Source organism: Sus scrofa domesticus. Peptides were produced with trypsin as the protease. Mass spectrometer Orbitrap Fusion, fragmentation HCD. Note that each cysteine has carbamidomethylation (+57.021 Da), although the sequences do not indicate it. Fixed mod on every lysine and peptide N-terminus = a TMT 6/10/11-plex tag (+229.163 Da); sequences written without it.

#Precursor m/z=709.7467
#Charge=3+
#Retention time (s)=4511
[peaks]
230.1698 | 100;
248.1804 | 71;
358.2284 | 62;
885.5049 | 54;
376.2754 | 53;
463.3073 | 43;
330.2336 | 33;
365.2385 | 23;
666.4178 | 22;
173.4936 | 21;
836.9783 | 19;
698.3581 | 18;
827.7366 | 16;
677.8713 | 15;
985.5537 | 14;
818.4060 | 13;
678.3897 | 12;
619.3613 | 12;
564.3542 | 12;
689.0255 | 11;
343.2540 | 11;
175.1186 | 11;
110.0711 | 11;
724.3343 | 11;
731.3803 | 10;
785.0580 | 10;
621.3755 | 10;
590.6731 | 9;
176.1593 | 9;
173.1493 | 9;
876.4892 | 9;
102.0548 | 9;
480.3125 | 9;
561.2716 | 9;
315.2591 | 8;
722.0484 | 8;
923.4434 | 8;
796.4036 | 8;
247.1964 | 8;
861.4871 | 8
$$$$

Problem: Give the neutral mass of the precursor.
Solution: Subtract 1.00728 from the m/z and multiply the result by 3: 2126.218 Da.

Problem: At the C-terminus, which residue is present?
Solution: That is lysine (K).

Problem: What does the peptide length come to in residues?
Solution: It contains 13 residues.

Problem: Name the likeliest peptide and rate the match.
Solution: QPPEDLKLEAGDK - 0.99

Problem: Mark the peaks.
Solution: 102.0548 -> imm. E; 230.1698 -> cleaved tag; 330.2336 -> a(1); 358.2284 -> b(1); 376.2754 -> y(1); 590.6731 -> y(12)+++; 619.3613 -> y(4); 666.4178 -> y(8)++; 731.3803 -> y(5)-NH3; 796.4036 -> b(5); 836.9783 -> y(11)++; 861.4871 -> y(6); 876.4892 -> b(12)++; 885.5049 -> y(12)++